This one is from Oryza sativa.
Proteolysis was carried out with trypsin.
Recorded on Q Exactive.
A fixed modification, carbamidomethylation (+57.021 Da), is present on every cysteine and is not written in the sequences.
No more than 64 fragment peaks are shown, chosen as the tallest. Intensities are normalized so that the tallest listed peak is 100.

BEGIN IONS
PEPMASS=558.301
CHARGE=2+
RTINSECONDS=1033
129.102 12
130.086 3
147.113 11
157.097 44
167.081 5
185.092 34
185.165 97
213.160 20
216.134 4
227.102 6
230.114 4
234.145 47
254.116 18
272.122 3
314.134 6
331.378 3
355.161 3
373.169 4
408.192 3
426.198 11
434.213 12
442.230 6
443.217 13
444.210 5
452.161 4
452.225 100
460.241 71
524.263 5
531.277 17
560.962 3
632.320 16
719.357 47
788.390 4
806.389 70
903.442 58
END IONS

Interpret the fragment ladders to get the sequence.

Precursor m/z 558.301 at 2+ works out to 1114.587 Da neutral mass.

y ladder, starting at 19.018 for water plus a proton, read from the C-terminus:
y1 147.113: +128.095 = K
y2 234.145: +87.032 = S
y4 460.241: +226.096 = a gap that fits E + P (order open)
y5 531.277: +71.036 = A
y6 632.320: +101.043 = T
y7 719.357: +87.037 = S
y8 806.389: +87.032 = S
y9 903.442: +97.053 = P
Whole peptide (MH+) minus the last y ion: 212.15 = a gap that fits L/I + V (order open)

These steps get as far as [212.15 Da]PSSTA[226.096 Da]SK, leaving the gaps open.

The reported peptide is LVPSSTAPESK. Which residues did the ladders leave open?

LV accounts for the 212.15 gap (calc. 212.152).
PE accounts for the 226.096 gap (calc. 226.095).
Peptide mass: 1114.587 Da (calculated).

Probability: 0.99
Peak identities: 129.102 = y(1)-H2O, 130.086 = y(1)-NH3, 147.113 = y(1), 157.097 = PS-CO internal, 167.081 = PS-H2O internal, 185.092 = PS internal, 185.165 = a(2), 213.160 = b(2), 216.134 = y(2)-H2O, 227.102 = PE internal, 234.145 = y(2), 272.122 = PSS internal, 314.134 = PES internal, 373.169 = PSST internal, 442.230 = y(4)-H2O, 443.217 = y(4)-NH3, 444.210 = PSSTA internal, 452.225 = y(9)^2+, 460.241 = y(4), 531.277 = y(5), 632.320 = y(6), 719.357 = y(7), 806.389 = y(8), 903.442 = y(9)